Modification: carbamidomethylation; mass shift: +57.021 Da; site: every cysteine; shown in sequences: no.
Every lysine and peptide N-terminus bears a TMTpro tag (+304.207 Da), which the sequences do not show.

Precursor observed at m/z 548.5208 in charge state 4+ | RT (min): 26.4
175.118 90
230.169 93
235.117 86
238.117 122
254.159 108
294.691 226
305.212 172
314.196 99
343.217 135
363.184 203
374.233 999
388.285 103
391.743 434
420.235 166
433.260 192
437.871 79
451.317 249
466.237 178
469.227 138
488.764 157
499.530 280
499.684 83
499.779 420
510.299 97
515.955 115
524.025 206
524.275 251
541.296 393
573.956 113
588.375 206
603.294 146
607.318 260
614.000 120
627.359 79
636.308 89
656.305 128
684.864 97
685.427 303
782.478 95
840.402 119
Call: S(+79.97)PRPDHPGT(+79.97)PPHK (0.99)
Modifications: phosphorylation on S1 and phosphorylation on T9
Chemical formula: C78[13C]14H147N23[15N]4O30P2
Calculated mass: 2190.0633 Da
Share of listed intensity explained: 55%
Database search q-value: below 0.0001
Protein: Wee1-like protein kinase (WEE1, P30291)
Position in protein: 165-177
Order taken from the database: P2-R3, P4-D5, H6-T9
Fragment assignments: 235.117 int HP | 254.159 int PR | 294.691 y2^2+ | 305.212 tag ion | 314.196 b3-H3PO4^2+ | 343.217 y3^2+ | 363.184 b3^2+ | 391.743 y4^2+ | 420.235 b5-H3PO4^2+ | 433.260 y5-H3PO4^2+ | 451.317 y1 | 466.237 int PRPD | 469.227 b5^2+ | 488.764 b6-H3PO4^2+ | 510.299 y7-H3PO4^2+ | 524.025 prec-H3PO4^4+ | 524.275 prec-H3PO4^4+ isotope | 573.956 y12^3+ | 588.375 y2 | 603.294 int PRPDH | 656.305 b9-H3PO4^2+ | 684.864 y10-H3PO4^2+ | 685.427 y3 | 782.478 y4

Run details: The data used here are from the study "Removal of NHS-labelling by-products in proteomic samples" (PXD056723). Organisms in this study: Homo sapiens and Bos taurus. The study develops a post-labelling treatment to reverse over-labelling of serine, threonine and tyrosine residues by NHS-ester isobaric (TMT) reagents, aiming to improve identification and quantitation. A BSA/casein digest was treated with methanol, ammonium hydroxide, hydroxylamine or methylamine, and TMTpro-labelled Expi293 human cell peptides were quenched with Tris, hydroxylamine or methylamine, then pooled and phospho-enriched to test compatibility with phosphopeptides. Sample details: strain: Expi293; material: cell line tryptic peptides; treatment: pooled quench conditions; extract: phosphopeptide enriched (Zr IMAC); pooled channels: Tris, hydroxylamine, methylamine quench. The proteins were cleaved with trypsin. Instrument = Orbitrap Ascend; fragmentation = HCD.